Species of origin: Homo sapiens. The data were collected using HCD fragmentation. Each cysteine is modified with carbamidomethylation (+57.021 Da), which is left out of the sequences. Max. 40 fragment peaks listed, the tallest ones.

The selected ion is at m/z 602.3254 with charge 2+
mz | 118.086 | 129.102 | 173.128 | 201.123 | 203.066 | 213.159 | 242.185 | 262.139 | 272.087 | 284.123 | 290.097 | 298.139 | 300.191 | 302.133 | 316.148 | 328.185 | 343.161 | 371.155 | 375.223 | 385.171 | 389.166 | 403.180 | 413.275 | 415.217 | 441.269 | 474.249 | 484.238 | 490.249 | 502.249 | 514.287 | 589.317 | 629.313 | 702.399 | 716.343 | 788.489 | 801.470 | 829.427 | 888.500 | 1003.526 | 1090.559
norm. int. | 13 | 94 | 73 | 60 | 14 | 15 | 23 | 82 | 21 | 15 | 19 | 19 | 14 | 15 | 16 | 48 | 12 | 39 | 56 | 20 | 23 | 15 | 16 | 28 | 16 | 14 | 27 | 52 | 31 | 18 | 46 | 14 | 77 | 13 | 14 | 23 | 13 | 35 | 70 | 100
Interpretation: ISDSVLVDIKD
Certainty: 99%
Other possibilities: n/a
Modified residues: none; Mass error: -2.6 ppm; Explained intensity: 81%; Bond coverage: 9 of 10; Organism: Homo sapiens; Precursor neutral mass: 1202.636 Da; Order not fixed by the main ion series: K10-D11
Labelled peaks:
| m/z | ion |
|---|---|
| 1090.559 | y10 |
| 262.139 | y2 |
| 702.399 | y6 |
| 173.128 | a2 |
| 1003.526 | y9 |
| 201.123 | b2 |
| 375.223 | y3 |
| 490.249 | y4 |
| 328.185 | internal LVD |
| 589.317 | y5 |
| 888.500 | y8 |
| 502.249 | b5 |
| 415.217 | internal DSVL |
| 484.238 | b5-18 |
| 801.470 | y7 |
| 242.185 | internal IK |
| 389.166 | internal SDSV |
| 272.087 | internal SDS-18 |
| 385.171 | b4-18 |
| 290.097 | internal SDS |
| 298.139 | b3-18 |
| 316.148 | b3 |
| 441.269 | internal LVDI |
| 213.159 | internal VL |
| 302.133 | internal DSV |
| 403.180 | b4 |
| 284.123 | internal DSV-18 |
| 300.191 | internal SVL |
| 203.066 | internal SD |
| 829.427 | b8 |